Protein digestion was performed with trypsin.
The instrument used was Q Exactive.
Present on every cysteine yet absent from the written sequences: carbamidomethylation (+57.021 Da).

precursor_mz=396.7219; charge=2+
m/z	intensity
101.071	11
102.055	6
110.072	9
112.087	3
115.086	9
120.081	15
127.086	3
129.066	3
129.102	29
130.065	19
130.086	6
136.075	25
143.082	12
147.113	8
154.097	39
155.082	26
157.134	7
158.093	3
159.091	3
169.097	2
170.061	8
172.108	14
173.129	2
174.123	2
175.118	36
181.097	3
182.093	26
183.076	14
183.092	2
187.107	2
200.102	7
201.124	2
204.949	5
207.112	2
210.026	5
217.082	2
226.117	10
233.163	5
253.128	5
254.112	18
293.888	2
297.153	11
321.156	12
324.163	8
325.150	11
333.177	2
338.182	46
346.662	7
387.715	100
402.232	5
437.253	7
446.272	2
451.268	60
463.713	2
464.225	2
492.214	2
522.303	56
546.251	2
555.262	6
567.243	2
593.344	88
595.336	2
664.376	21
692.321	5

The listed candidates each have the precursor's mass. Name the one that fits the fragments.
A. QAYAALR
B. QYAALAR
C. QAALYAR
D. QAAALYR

Option D, QAAALYR. Totals of matched b and y ions: 4 for A, 2 for B, 5 for C and 7 for D.

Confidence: 99%
Labelled peaks: 387.715 precursor-H2O++ | 593.344 y5 | 451.268 y3 | 522.303 y4 | 338.182 y2 | 175.118 y1 | 182.093 b2-H2O | 136.075 immonium Y | 664.376 y6 | 254.112 b3-NH3 | 172.108 a2 | 183.076 b2-NH3 | 321.156 y2-NH3 | 143.082 int(AA) | 325.150 b4-NH3 | 101.071 a1 | 115.086 int(AA-CO) | 324.163 b4-H2O | 200.102 b2 | 437.253 b5-H2O | 253.128 b3-H2O | 112.087 immonium R-NH3 | 158.093 y1-NH3